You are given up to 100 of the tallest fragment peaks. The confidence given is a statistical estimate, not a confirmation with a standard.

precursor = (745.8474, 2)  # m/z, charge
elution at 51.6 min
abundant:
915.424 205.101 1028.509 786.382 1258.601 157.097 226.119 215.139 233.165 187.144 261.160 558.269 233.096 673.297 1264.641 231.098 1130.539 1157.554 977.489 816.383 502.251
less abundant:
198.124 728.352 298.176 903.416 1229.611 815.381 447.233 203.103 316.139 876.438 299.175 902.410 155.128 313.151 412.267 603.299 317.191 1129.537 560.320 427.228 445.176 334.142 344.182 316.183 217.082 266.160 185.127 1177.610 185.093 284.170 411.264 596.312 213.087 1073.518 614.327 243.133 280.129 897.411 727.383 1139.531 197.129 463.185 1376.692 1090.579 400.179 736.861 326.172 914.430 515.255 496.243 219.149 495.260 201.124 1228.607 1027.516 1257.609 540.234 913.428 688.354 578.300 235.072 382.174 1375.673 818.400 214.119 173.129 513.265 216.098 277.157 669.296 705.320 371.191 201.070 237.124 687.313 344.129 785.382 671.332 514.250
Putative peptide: TMTELEIDMNQR(+10) (0.99)
Modified residues: a heavy SILAC label on R12
Molecular formula: C53[13C]6H101N13[15N]4O23S2
Calculated monoisotopic mass: 1489.6780 Da
Mass error: +1.5 ppm
Explained intensity: 34%
From protein: Ubiquitin carboxyl-terminal hydrolase 5 (USP5, P45974)
Residues: 292-303
Species: Homo sapiens
Neutral mass: 1489.680 Da
What each peak is:
185.127 → y1
205.101 → a2
233.096 → b2
326.172 → int. TEL-H2O
334.142 → b3
344.182 → int. TEL
427.228 → y3
445.176 → b4-H2O
463.185 → b4
558.269 → y4
673.297 → y5
705.320 → b6
786.382 → y6
818.400 → b7
897.411 → y7-H2O
915.424 → y7
1028.509 → y8
1139.531 → y9-H2O
1157.554 → y9
1258.601 → y10

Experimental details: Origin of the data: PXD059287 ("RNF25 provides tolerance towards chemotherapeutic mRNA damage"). Species sampled: Homo sapiens. The sample: strain: HAP1; material: cells; dose: 5 µM; time: 4 hours; extract: diGly (ubiquitin remnant) peptide enrichment. Enzyme used for proteolysis: trypsin. The measurements used Q Exactive Plus as the mass spectrometer and HCD for fragmentation.